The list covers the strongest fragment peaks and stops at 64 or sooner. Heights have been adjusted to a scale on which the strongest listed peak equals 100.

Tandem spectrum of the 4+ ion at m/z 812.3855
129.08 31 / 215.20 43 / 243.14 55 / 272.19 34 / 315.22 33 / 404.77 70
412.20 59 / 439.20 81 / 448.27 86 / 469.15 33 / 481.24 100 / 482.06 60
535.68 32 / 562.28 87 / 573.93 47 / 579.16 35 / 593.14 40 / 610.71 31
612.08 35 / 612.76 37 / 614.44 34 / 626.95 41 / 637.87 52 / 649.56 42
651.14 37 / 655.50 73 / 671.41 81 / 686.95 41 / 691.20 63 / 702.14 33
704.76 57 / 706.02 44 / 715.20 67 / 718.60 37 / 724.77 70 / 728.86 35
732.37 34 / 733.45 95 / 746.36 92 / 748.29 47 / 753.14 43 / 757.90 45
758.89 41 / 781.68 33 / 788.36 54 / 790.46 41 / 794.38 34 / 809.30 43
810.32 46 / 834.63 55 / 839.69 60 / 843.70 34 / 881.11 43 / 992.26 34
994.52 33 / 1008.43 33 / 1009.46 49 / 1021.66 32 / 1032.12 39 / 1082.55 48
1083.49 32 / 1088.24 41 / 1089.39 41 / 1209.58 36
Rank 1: RPSTNDHSLDEGVGLVHSNTATEHIPS[+79.9663]PAK (confidence 95%)
Modifications: phosphorylation on S27; Formula: C133H213N42O51P; Calculated monoisotopic mass: 3245.5102 Da; Precursor error: +0.8 ppm; Intensity explained: 27%; From protein: Hydroxymethylglutaryl-CoA synthase, cytoplasmic (Hmgcs1, P17425); Protein positions: 469-498; Neutral mass: 3245.513 Da; Order taken from the database: R1-D6, L9-E11, V13-G14, L15-V16, H17-E23, H24-I25, P26-S27, P28-K30
Fragment assignments: 129.08 a1 or y1-H2O, 315.22 y3, 404.77 b7++, 448.27 b8++, 481.24 y5-H3PO4 or y9-H3PO4++, 579.16 y5, 626.95 b11++, 655.50 b12++, 671.41 b6, 733.45 b14++, 788.36 prec-H3PO4++++, 839.69 b16++, 1008.43 b9 or b19++, 1209.58 b23++

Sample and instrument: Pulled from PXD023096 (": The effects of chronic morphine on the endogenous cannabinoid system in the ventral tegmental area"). Species sampled: Rattus norvegicus. Recorded for this sample: strain: Sprague Dawley; material: ventral tegmental area tissue; extract: RIPA lysate, SDS-PAGE in-gel trypsin digest. Run on Orbitrap Fusion Lumos. Expect fragment mass errors of up to 0.5 m/z.